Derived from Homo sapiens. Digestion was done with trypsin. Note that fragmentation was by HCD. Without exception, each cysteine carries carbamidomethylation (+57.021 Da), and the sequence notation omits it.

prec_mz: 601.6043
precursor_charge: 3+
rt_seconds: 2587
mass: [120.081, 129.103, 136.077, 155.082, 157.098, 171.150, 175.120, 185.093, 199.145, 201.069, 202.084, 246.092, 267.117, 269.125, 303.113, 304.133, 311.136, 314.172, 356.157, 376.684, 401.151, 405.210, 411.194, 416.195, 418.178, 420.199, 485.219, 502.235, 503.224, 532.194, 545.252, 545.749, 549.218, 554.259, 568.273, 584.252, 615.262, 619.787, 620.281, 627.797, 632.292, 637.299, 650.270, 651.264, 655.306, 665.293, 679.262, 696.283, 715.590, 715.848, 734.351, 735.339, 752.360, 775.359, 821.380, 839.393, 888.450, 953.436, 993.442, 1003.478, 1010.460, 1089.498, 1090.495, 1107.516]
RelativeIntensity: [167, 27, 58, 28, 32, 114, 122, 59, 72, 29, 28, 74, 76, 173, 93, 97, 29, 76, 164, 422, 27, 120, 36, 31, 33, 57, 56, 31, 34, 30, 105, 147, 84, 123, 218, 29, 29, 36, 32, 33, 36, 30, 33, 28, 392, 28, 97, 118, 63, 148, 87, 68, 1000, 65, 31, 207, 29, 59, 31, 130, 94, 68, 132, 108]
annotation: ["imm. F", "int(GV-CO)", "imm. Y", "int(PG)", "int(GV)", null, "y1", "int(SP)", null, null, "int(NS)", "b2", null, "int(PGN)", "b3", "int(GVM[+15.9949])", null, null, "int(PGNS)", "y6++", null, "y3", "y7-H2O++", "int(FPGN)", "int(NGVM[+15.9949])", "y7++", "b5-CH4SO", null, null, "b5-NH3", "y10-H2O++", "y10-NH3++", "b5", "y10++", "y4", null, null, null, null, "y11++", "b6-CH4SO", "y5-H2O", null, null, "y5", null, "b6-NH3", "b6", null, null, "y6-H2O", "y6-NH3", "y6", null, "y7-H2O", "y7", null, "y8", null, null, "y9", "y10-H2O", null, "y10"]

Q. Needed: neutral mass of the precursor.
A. 1801.791 Da. Working: subtract the proton mass 1.00728 from the m/z, then multiply by 3.

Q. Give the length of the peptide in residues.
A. 16 residues.

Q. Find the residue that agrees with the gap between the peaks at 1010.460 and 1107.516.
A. A residue mass of 97.053, that of proline (P), matches the observed gap of 97.056.

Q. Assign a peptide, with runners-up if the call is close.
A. MNGVM[+15.9949]FPGNSPSYTER (confidence 0.98)

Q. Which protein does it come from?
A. Serine/threonine-protein phosphatase 4 regulatory subunit 2 (PPP4R2, Q9NY27), residues 150 to 165.

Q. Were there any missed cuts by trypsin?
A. No, none.